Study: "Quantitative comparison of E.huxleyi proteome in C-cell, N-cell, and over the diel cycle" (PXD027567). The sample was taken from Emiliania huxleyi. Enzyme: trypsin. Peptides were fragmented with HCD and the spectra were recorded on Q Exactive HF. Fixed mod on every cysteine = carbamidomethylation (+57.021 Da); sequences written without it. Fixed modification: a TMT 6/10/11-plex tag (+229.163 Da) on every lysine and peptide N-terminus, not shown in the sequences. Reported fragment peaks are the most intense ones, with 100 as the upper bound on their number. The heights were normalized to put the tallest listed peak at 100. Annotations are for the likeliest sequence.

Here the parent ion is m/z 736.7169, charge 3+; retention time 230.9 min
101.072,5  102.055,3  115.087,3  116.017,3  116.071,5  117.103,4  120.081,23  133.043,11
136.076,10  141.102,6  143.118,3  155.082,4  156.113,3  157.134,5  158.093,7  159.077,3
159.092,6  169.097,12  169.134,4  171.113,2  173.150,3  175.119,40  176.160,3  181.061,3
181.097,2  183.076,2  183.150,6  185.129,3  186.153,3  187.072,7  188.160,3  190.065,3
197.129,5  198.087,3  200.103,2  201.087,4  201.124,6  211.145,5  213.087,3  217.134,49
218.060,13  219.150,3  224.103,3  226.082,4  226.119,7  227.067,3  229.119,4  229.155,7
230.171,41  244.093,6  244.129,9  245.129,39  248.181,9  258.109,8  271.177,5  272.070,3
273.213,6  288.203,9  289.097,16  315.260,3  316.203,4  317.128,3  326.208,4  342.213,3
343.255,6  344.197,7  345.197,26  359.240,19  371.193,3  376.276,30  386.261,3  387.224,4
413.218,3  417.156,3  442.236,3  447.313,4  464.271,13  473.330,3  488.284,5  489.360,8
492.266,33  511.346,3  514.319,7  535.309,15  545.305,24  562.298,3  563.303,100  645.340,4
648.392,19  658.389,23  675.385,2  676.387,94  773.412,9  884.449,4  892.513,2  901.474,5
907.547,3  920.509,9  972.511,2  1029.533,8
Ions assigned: {"101.072": "immonium Q", "102.055": "immonium E", "120.081": "immonium F", "133.043": "immonium C(cam)", "143.118": "int LG-28", "157.134": "int AI-28", "158.093": "y1-17", "159.077": "int GE-28", "171.113": "int LG", "175.119": "y1", "183.076": "int EA-18", "183.150": "int IP-28", "185.129": "int AI", "187.072": "int GE", "190.065": "int CG-28", "200.103": "int AQ", "201.087": "int EA", "201.124": "int DL-28", "211.145": "int IP", "217.134": "int PF-28", "218.060": "int CG", "229.119": "int DL", "230.171": "intact tag", "244.093": "int QD", "245.129": "int PF", "258.109": "int GEA", "271.177": "y2-17", "288.203": "y2", "289.097": "int CGA", "317.128": "int VCG", "342.213": "y3-17", "344.197": "int PFV", "345.197": "b1", "359.240": "y3", "371.193": "int LGEA", "417.156": "int CGAQ", "442.236": "y8-18^2", "464.271": "a2", "488.284": "y4", "492.266": "b2", "535.309": "a3", "545.305": "y5", "563.303": "b3", "648.392": "a4", "658.389": "y6", "676.387": "b4", "773.412": "y7", "884.449": "y8-17", "892.513": "a6", "901.474": "y8", "920.509": "b6", "972.511": "y9", "1029.533": "y10"}
Peptide: DFAIPFVCGAQDLGEALR, probability 99%
Molecular formula: C96[13C]4H155N24[15N]O29S
Protein's organism: Emiliania huxleyi
Observed mass: 2207.129 Da
Order not fixed by the main ion series: P5-F6, V7-C8